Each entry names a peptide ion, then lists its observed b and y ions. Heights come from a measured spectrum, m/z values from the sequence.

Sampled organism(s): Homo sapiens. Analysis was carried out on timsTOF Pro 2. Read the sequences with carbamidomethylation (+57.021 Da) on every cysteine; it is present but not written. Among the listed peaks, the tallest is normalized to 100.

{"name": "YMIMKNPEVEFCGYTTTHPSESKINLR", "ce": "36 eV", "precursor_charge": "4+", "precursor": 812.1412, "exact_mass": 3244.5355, "ions": [[1382.739,14,"y12"],[1354.161,32,"y23++"],[1281.691,14,"y11"],[1235.580,51,"b10"],[1233.092,38,"y21++"],[1184.566,16,"y20++"],[1180.643,35,"y10"],[1120.044,72,"y19++"],[1106.537,58,"b9"],[1070.510,68,"y18++"],[1043.584,88,"y9"],[1007.469,39,"b8"],[1005.989,100,"y17++"],[946.532,14,"y8"],[932.455,80,"y16++"],[852.439,42,"y15++"],[823.928,35,"y14++"],[781.374,85,"b6"],[742.397,64,"y13++"],[730.457,57,"y6"],[691.873,32,"y12++"],[667.331,16,"b5"],[618.294,14,"b10++"],[590.825,62,"y10++"],[553.772,97,"b9++"],[522.296,74,"y9++"],[515.330,30,"y4"],[504.238,38,"b8++"],[439.717,62,"b7++"],[408.195,16,"b3"],[402.246,46,"y3"],[295.111,97,"b2"]]}

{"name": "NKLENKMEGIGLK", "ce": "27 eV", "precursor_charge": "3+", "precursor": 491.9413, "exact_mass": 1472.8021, "ions": [[989.545,61,"y9"],[747.407,41,"y7"],[616.366,25,"y6"],[599.315,100,"b5"],[438.255,25,"y8++"],[356.229,55,"b3"],[243.145,55,"b2"]]}

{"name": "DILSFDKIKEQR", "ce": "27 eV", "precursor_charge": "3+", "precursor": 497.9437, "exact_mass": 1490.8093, "ions": [[1063.589,17,"y8"],[916.521,10,"y7"],[801.494,42,"y6"],[688.898,40,"y11++"],[673.399,31,"y5"],[632.356,100,"y10++"],[576.303,86,"b5"],[575.814,80,"y9++"],[560.315,65,"y4"],[532.298,77,"y8++"],[458.764,10,"y7++"],[432.220,18,"y3"],[401.251,45,"y6++"],[342.202,11,"b3"],[303.178,39,"y2"],[280.661,34,"y4++"],[229.118,50,"b2"]]}

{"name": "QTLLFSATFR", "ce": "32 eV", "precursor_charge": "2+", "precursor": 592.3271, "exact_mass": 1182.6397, "ions": [[1055.588,11,"y9"],[954.541,11,"y8"],[841.457,18,"y7"],[728.373,37,"y6"],[581.304,100,"y5"],[343.198,51,"b3"]]}

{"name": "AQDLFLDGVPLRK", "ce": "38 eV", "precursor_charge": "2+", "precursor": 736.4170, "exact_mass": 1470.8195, "ions": [[959.483,18,"b9"],[897.552,45,"y8"],[784.468,41,"y7"],[669.441,58,"y6"],[575.282,35,"b5"],[513.351,100,"y4"],[428.214,51,"b4"],[315.130,47,"b3"]]}

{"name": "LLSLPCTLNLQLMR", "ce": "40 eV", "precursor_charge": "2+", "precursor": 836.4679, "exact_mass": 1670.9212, "ions": [[1445.760,10,"y12"],[1245.644,53,"y10"],[1148.591,21,"y9"],[988.561,12,"y8"],[887.513,6,"y7"],[785.423,25,"b7"],[774.429,29,"y6"],[684.375,23,"b6"],[660.386,5,"y5"],[547.302,7,"y4"],[419.243,19,"y3"],[314.207,100,"b3"],[306.159,24,"y2"],[227.175,39,"b2"]]}

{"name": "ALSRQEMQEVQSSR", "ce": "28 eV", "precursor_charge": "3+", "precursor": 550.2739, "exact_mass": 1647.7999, "ions": [[1172.573,13,"b10"],[1073.504,14,"b9"],[944.462,21,"b8"],[833.411,17,"y7"],[816.403,24,"b7"],[789.389,8,"y13++"],[732.847,35,"y12++"],[705.353,43,"y6"],[689.331,8,"y11++"],[685.363,28,"b6"],[586.790,10,"b10++"],[576.310,52,"y5"],[556.320,4,"b5"],[537.256,45,"b9++"],[477.242,100,"y4"],[472.735,23,"b8++"],[428.262,18,"b4"],[408.705,14,"b7++"],[349.183,21,"y3"],[343.185,16,"b6++"]]}

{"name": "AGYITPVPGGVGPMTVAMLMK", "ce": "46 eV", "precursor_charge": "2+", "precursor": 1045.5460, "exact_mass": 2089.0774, "ions": [[1685.879,9,"y17"],[1584.831,22,"y16"],[1388.710,72,"y14"],[1291.657,9,"y13"],[1234.636,19,"y12"],[1177.614,21,"y11"],[1078.546,30,"y10"],[1021.524,46,"y9"],[1012.546,9,"b11"],[856.456,41,"b9"],[793.431,54,"y7"],[702.382,95,"b7"],[692.383,19,"y6"],[603.314,22,"b6"],[593.315,9,"y5"],[506.261,100,"b5"],[405.213,41,"b4"],[391.237,10,"y3"],[292.129,24,"b3"],[278.153,31,"y2"]]}

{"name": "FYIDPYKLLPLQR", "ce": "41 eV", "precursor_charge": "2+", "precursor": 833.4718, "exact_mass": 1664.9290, "ions": [[1355.805,4,"y11"],[1242.720,41,"y10"],[1153.629,10,"b9"],[1127.693,18,"y9"],[1040.545,4,"b8"],[1030.641,15,"y8"],[867.577,24,"y7"],[799.366,18,"b6"],[739.482,21,"y6"],[636.303,4,"b5"],[626.398,29,"y5"],[539.250,40,"b4"],[513.314,100,"y4"],[424.223,14,"b3"],[416.262,12,"y3"],[311.139,15,"b2"],[303.178,10,"y2"]]}